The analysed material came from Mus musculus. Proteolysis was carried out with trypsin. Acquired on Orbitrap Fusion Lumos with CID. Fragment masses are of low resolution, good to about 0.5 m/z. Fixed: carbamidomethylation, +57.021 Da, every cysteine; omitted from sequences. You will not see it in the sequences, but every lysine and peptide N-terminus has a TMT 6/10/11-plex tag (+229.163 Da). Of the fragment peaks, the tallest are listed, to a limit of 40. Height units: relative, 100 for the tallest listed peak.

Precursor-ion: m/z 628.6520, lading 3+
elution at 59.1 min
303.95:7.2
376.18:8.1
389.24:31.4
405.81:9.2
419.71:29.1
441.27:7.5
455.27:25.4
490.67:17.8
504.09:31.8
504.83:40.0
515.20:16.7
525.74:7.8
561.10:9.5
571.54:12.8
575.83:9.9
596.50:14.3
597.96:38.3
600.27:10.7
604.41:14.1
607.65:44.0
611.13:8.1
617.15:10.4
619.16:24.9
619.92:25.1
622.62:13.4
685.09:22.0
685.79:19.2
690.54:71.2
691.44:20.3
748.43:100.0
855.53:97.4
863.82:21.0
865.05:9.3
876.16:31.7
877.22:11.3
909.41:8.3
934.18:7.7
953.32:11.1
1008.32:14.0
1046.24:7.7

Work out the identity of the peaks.
389.24  y3 +VDR
504.09  y4 +D
619.16  y5 +D
876.16  y7 +WA
1046.24  y9 +AV
685.09  y12(2+) +PPE
515.20  b2 +RE
419.71  b5(2+) +PPE
909.41  b6 +A
455.27  b6(2+)
1008.32  b7 +V
504.83  b7(2+)
597.96  b8(2+) +W
748.43  b11(2+) +ADD
855.53  b13(2+) +VD
690.54  b10(2+) or y6
622.62  parent-18(3+)
877.22  y7 iso1

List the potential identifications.
REPPEAVWADDVDR (99%)

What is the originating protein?
Pyruvate kinase PKLR (Pklr, P53657), residues 518 to 531.

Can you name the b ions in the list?
b2, b5, b6, b7, b8, b11 and b13.

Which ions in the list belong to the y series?
y3, y4, y5, y7, y9 and y12.

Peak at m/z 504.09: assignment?
The peak at m/z 504.09 is the ion y4, which here means the last 4 residues (DVDR), charge 1+.